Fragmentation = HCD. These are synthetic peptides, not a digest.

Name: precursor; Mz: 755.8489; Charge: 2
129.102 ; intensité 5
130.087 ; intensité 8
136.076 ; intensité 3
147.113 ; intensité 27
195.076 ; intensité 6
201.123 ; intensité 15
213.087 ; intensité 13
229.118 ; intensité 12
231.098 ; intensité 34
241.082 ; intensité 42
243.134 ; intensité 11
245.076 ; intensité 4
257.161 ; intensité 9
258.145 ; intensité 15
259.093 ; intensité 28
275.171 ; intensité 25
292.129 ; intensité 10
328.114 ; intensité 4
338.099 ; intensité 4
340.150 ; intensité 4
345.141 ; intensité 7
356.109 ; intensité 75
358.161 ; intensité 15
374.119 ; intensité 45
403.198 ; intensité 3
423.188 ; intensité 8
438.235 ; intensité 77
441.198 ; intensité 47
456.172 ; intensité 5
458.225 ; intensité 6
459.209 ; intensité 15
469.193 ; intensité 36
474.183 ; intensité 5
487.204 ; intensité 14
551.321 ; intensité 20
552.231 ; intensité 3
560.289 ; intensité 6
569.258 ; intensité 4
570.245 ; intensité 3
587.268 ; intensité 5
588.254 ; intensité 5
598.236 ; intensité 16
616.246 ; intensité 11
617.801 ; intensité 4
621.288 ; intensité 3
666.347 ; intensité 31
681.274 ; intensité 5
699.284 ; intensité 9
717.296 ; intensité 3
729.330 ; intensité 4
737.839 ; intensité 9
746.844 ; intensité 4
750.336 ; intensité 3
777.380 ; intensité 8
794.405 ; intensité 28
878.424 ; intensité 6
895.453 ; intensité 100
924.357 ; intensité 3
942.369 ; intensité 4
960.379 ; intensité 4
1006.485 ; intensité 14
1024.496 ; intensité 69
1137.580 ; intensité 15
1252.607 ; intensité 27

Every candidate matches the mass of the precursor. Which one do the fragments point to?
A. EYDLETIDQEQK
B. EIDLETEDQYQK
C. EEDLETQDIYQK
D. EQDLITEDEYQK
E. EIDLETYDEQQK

Option: C; peptide: EEDLETQDIYQK.

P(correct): 99%
Explained peaks: 147.113: y1 | 275.171: y2 | 438.235: y3 | 551.321: y4 | 666.347: y5 | 794.405: y6 | 895.453: y7 | 1024.496: y8 | 1137.580: y9 | 1252.607: y10 | 259.093: b2 | 374.119: b3 | 487.204: b4 | 616.246: b5 | 717.296: b6 | 960.379: b8 | 129.102: y1-H2O | 130.087: y1-NH3 | 257.161: y2-H2O | 258.145: y2-NH3 | 777.380: y6-NH3 | 878.424: y7-NH3 | 1006.485: y8-H2O | 560.289: y9-H2O++ | 617.801: y10-H2O++ | 241.082: b2-H2O | 356.109: b3-H2O | 469.193: b4-H2O | 598.236: b5-H2O | 699.284: b6-H2O | 942.369: b8-H2O | 231.098: a2 | 459.209: a4 | 588.254: a5 | 746.844: precursor-H2O++ | 201.123: int(DL-CO) | 229.118: int(DL) | 243.134: int(LE) | 245.076: int(ED) | 292.129: int(YQ) | 340.150: int(EDL-H2O) | 345.141: int(TQD) | 358.161: int(EDL) | 458.225: int(TQDI) | 474.183: int(ETQD) | 136.076: imm(Y)